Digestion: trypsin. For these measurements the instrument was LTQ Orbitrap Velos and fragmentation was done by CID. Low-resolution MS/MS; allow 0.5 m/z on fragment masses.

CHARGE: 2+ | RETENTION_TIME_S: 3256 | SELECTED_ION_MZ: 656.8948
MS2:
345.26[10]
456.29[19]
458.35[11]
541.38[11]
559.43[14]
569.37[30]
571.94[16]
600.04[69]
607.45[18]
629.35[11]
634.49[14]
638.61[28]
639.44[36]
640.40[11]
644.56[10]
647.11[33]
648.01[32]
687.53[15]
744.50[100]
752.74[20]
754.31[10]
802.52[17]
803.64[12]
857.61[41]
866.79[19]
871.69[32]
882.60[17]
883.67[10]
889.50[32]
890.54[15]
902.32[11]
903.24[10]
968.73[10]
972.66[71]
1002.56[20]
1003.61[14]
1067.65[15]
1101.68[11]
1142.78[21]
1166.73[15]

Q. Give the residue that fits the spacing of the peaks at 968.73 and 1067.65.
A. The interval measures 98.92 and matches valine (V), residue mass 99.07.

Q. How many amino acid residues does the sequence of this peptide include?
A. Peptide length = 13 residues.

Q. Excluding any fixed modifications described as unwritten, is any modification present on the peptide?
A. No modifications to list.

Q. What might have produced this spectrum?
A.
- VAGLDIGQTLVVK [0.99]

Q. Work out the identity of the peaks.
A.
m/z 345.26: y3
m/z 458.35: y4
m/z 559.43: y5
m/z 687.53: y6
m/z 744.50: y7
m/z 857.61: y8
m/z 972.66: y9
m/z 1142.78: y11
m/z 571.94: y11^2
m/z 607.45: y12^2
m/z 456.29: b5
m/z 569.37: b6
m/z 754.31: b8
m/z 968.73: b10
m/z 1067.65: b11
m/z 1166.73: b12
m/z 541.38: y5-18 or a6

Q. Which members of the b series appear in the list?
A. b5, b6, b8, b10, b11 and b12.

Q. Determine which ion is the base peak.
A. It is y7 at m/z 744.50: the last 7 residues (GQTLVVK), charge 1+.

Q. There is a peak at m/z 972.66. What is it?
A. m/z 972.66 is assigned as y9, that is, the last 9 residues (DIGQTLVVK), charge 1+.